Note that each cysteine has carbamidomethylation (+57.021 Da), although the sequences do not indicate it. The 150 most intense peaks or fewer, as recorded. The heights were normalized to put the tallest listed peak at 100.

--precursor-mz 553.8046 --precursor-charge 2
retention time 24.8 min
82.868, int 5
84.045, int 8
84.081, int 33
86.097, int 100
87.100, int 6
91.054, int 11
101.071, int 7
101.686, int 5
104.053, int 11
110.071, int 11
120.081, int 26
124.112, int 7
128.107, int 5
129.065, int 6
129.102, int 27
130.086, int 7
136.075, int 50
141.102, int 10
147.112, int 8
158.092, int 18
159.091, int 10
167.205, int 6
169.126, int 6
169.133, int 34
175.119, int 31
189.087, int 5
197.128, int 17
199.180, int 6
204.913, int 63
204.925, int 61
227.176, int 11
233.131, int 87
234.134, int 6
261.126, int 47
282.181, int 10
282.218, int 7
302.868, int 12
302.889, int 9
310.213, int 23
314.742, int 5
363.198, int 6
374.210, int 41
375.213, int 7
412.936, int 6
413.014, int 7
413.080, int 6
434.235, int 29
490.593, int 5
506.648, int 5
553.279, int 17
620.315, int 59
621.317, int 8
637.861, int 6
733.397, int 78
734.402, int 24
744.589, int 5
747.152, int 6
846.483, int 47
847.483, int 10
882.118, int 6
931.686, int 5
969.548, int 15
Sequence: M[+15.9949]LIIWASTR (confidence 99%)
Modified residues: oxidation on M1 | Precursor error: -0.7 ppm | Cleavages seen: 6 of 8 | Observed mass: 1105.595 Da
Annotation:
86.10	immonium L/I
87.10	immonium L/I iso1
104.05	immonium M
158.09	y1-NH3
159.09	immonium W
175.12	y1
189.09	int(ST)
197.13	b2-CH4SO
199.18	int(LI-CO)
227.18	int(LI)
233.13	a2
234.13	a2 iso1
261.13	b2
310.21	b3-CH4SO
363.20	y3
374.21	b3
375.21	b3 iso1
434.24	y4
620.32	y5
621.32	y5 iso1
733.40	y6
734.40	y6 iso1
846.48	y7
847.48	y7 iso1

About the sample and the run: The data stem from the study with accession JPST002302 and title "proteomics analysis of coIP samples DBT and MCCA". Derived from Mus musculus. Sample details: genotype: wild type; treatment: IgG control pull-down. Enzymatic digestion was performed using trypsin. Note that the data were acquired on Q Exactive with HCD fragmentation.